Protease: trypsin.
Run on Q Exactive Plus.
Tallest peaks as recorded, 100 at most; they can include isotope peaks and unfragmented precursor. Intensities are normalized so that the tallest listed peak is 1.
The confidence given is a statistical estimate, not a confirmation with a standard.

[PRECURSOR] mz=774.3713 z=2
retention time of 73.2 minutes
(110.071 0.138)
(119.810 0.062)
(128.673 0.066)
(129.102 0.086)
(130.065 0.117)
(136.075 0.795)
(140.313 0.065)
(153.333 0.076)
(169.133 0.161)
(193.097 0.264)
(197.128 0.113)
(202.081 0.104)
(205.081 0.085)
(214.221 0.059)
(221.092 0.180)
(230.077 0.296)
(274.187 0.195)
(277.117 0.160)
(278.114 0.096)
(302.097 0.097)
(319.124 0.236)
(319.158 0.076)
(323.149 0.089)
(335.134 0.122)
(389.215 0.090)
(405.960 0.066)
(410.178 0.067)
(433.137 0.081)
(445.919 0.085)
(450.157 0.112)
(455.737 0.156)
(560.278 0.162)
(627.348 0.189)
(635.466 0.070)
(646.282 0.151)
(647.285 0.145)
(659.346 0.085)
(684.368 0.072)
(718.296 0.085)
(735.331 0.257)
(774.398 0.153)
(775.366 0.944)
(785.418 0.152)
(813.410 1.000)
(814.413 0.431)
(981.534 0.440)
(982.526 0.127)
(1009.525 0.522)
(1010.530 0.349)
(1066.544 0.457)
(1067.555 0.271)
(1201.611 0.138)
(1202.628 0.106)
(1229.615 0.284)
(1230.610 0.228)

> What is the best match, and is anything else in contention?
ILREDGEPVGYNDA
How sure: confident

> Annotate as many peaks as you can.
205.081 -> y2 +DA | 319.124 -> y3 +N | 735.331 -> y7 | 627.348 -> b5 | 684.368 -> b6 +G | 813.410 -> b7 +E | 455.737 -> b8++ +P | 1009.525 -> b9 +V | 1066.544 -> b10 +G | 1229.615 -> b11 +Y | 302.097 -> y3-NH3 | 718.296 -> y7-NH3 | 785.418 -> a7 | 981.534 -> a9 | 169.133 -> internal PV-CO | 193.097 -> internal GY-CO | 197.128 -> internal PV | 202.081 -> internal ND-CO | 221.092 -> internal GY | 230.077 -> internal ND | 278.114 -> internal YN | 335.134 -> internal GYN | 646.282 -> internal PVGYND | 136.075 -> immonium Y | 814.413 -> b7 13C | 1010.530 -> b9 13C | 1067.555 -> b10 13C | 1230.610 -> b11 13C

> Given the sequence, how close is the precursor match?
The m/z should be 774.3705 in theory, so the error is +1.1 ppm.

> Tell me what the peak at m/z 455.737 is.
The ion b8++ gives the peak at m/z 455.737; it corresponds to the first 8 residues (ILREDGEP), charge 2+.

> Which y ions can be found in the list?
y2, y3 and y7.

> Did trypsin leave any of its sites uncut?
Yes, 1: after R3.